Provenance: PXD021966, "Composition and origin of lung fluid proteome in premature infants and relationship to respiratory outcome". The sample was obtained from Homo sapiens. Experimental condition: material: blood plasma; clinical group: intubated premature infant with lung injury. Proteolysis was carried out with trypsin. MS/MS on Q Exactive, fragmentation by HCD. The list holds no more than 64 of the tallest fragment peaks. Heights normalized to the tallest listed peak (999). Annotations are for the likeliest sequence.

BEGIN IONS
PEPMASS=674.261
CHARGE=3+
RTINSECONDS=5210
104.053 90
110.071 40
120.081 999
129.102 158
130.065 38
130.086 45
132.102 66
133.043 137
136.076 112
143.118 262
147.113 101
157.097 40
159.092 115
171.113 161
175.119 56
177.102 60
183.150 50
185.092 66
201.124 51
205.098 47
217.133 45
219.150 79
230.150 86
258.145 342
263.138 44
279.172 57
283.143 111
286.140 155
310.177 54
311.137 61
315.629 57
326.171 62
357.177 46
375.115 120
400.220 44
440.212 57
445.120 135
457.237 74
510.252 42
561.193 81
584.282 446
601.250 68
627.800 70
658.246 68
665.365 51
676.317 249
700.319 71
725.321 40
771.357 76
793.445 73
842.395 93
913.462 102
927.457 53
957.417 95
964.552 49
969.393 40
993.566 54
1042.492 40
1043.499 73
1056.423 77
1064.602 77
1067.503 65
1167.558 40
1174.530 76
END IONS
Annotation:
ion	m/z
Imm-F	120.081
y1-H2O	129.102
Imm-C(cam)	133.043
b3	375.115
Imm-W	159.092
Imm-Y	136.076
y1	147.113
b4	561.193
y8	1056.423
b5	658.246
y2	310.177
y1-NH3	130.086
y7	969.393
y5	725.321
Putative peptide: [Carbamidomethyl]-DSDWPFC[Carbamidomethyl]SDEDWNYK
Assignment confidence: 55%
Competing matches: DSD[Carbamidomethyl]WPFC[Carbamidomethyl]SDEDWNYK [5%]; D[Carbamidomethyl]SDWPFC[Carbamidomethyl]SDEDWNYK [5%]
The fragments leave the site open.
Neutral mass: 2019.761 Da